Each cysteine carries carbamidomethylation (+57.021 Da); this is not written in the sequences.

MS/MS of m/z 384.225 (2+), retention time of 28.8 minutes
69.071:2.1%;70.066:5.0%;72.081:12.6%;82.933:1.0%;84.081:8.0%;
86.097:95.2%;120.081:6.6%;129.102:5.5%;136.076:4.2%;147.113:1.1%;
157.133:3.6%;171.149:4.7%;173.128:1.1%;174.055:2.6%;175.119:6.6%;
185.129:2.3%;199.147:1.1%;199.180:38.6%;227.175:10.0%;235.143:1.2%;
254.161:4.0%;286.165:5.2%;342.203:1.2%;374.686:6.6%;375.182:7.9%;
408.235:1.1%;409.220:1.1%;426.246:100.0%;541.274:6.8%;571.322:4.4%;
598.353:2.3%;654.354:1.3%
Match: ILDPRGP
Estimated confidence: 85%
Calculated mass: 766.4337 Da
Bond coverage: 3 of 6
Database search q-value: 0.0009
Source protein: Pigment epithelium-derived factor (SERPINF1, P36955)
Position in protein: 412-418
Neutral mass: 766.435 Da
Peak identities: imm(P) 70.066, imm(L/I) 86.097, a(2) 199.180, b(2) 227.175, internal-PR 254.161, b(3) 342.203, y(4)-H2O 408.235, y(4)-NH3 409.220, y(4) 426.246, y(5) 541.274, y(6) 654.354

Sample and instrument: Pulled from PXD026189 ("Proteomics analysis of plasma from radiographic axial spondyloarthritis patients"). The analysed material came from Homo sapiens. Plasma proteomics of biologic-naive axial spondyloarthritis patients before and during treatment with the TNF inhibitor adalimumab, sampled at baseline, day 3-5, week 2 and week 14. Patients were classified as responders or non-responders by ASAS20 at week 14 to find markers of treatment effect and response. Sample conditions: material: depleted plasma; time: baseline; treatment: none (pre-treatment); clinical group: axial spondyloarthritis, responder. The digestion used trypsin. Data were collected on Q Exactive HF.